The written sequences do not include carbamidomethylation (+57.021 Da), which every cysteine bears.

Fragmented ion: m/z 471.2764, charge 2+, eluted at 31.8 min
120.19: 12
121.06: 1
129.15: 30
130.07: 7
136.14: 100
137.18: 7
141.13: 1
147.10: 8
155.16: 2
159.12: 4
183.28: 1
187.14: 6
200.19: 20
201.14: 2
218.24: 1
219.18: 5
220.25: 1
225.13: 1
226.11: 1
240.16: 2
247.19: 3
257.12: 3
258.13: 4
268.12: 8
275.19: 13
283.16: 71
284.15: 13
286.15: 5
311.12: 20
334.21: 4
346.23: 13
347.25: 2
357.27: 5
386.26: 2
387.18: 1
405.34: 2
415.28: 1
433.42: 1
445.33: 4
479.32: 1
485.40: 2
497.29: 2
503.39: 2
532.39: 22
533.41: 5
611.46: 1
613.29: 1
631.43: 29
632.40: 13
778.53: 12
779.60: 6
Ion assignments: y1 147.10; y2 275.19; y3 346.23; y4 445.33; y5 532.39; y6 631.43; y7 778.53; b2 311.12; b4 497.29; y1-H2O 129.15; y2-H2O 257.12; a2 283.16; imm. F 120.19; y5 iso1 533.41; y6 iso1 632.40; y7 iso1 779.60
Possible peptides:
1. YFVSVAKK (0.99)
Calculated mass: 940.5382 Da; Cleavages seen: 7 of 7; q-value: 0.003; Precursor neutral mass: 940.538 Da; Stretches of unproven order: none

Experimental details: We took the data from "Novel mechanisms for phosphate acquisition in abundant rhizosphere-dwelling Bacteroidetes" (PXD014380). Sample species: Flavobacterium sp. 316. The proteins underwent trypsin digestion. The mass spectrometer was Orbitrap Fusion ETD. Low-resolution MS/MS; allow 0.5 m/z on fragment masses.